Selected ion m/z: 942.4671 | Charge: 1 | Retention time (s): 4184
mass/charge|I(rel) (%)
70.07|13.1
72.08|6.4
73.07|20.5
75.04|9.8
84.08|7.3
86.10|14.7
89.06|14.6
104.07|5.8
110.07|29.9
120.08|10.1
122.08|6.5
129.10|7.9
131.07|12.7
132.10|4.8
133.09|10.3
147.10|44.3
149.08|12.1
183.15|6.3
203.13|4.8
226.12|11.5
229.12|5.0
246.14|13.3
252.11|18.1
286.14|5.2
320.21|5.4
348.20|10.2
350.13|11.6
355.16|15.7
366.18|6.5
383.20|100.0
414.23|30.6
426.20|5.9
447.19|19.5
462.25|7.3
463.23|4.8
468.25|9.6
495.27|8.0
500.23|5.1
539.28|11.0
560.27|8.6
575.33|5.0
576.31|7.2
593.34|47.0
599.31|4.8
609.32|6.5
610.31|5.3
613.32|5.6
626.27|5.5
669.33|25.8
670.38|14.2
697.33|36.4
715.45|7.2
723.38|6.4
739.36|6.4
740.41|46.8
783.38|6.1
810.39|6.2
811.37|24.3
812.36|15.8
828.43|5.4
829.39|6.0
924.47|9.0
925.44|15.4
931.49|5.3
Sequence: SDFPIHNL
Estimated probability: 0.99
Mods: none | Chemical formula: C43H63N11O13 | Theoretical neutral mass: 941.4607 Da | Error: -0.9 ppm | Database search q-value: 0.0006 | Protein: Fumarylacetoacetase (FAH, P16930) | Residues: 10-17
Fragment assignments:
383.20	y3
593.34	y5
740.41	y6
697.33	b6
110.07	imm. H
669.33	a6
811.37	b7
447.19	b4
252.11	internal-HN
925.44	precursor-17
86.10	imm. L/I
246.14	y2
70.07	imm. P
350.13	b3
348.20	internal-PIH
120.08	imm. F
560.27	b5
495.27	internal-FPIH
462.25	internal-PIHN
576.31	y5-17
723.38	y6-17
783.38	a7
132.10	y1

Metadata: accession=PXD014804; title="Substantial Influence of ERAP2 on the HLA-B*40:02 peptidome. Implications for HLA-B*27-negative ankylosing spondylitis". Derived from Homo sapiens. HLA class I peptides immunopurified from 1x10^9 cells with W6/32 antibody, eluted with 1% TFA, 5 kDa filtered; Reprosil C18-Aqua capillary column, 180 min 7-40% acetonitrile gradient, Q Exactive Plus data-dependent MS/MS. Experimental condition: strain: HMy2.C1R transfected with HLA-B*40:02; material: B lymphoblastoid cells; extract: HLA class I-bound peptides (W6/32 immunoaffinity, acid elution). Protease: none. Fragmented by HCD.